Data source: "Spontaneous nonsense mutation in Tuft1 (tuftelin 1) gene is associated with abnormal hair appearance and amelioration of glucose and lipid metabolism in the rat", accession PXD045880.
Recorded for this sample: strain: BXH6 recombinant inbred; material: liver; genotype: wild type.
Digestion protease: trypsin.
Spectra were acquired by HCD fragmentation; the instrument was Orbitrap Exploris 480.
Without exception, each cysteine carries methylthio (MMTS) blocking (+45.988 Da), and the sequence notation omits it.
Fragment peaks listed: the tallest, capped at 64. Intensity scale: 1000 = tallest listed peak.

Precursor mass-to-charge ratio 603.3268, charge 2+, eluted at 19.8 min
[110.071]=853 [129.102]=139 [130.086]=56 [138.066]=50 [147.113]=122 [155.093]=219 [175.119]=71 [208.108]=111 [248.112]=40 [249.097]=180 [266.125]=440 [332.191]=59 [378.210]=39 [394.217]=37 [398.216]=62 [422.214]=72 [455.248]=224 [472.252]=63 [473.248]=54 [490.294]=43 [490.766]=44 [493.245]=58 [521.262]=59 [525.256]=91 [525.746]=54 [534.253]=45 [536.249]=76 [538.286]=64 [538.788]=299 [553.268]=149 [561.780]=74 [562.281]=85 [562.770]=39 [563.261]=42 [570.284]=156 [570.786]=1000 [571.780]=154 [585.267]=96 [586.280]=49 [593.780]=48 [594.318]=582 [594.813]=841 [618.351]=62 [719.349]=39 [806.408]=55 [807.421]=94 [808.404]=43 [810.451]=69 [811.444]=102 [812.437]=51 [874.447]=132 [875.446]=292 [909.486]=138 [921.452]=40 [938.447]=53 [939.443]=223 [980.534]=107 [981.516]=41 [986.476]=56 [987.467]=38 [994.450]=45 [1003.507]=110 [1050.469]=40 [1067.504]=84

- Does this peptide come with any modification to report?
  No, none to report.

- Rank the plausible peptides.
  QPAPGHQTTLR - 0.99

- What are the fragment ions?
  {"110.071": "immonium H", "175.119": "y1", "208.108": "b2-H2O", "378.210": "y6(2+)", "398.216": "y7-NH3(2+)", "455.248": "y8(2+)", "490.294": "y4", "490.766": "y9(2+)", "570.284": "b6-H2O", "594.318": "p-H2O(2+)", "594.813": "p-NH3(2+)", "618.351": "y5", "812.437": "y7", "909.486": "y8", "980.534": "y9"}

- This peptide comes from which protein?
  Complement C3 (C3, P01026), residues 573 to 583.

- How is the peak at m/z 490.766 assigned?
  The ion at m/z 490.766 is y9(2+), corresponding to the last 9 residues (APGHQTTLR), charge 2+.